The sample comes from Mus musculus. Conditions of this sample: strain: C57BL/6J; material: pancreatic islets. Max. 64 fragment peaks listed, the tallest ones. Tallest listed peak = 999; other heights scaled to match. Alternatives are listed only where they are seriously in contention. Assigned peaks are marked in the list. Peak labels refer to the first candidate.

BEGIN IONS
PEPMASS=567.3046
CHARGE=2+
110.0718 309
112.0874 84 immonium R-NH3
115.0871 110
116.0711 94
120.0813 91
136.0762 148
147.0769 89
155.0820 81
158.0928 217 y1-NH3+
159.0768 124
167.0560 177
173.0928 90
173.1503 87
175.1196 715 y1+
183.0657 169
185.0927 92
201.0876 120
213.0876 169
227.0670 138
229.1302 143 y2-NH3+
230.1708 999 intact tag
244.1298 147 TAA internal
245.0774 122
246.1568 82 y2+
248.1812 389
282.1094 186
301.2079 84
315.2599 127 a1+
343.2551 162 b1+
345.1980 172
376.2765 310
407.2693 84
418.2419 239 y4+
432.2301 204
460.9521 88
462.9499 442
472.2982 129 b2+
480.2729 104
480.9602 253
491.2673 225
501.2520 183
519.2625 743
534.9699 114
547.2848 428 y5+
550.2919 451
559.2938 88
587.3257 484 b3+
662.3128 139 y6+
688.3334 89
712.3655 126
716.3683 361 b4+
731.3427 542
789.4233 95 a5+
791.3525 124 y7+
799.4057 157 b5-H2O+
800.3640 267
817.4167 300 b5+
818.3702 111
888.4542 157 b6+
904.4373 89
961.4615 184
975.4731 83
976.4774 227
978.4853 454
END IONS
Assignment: [+229.1629]-LQ[+0.9840]N[+0.9840]ETAAR
Posterior probability: 99%
Formula: C44[13C]4H81N12[15N]O18
Monoisotopic mass: 1132.5927 Da
Explained intensity: 38%
Bond coverage: 7 of 7
From protein: Ectonucleoside triphosphate diphosphohydrolase 3 (Entpd3, Q8BFW6)
Residues: 147-154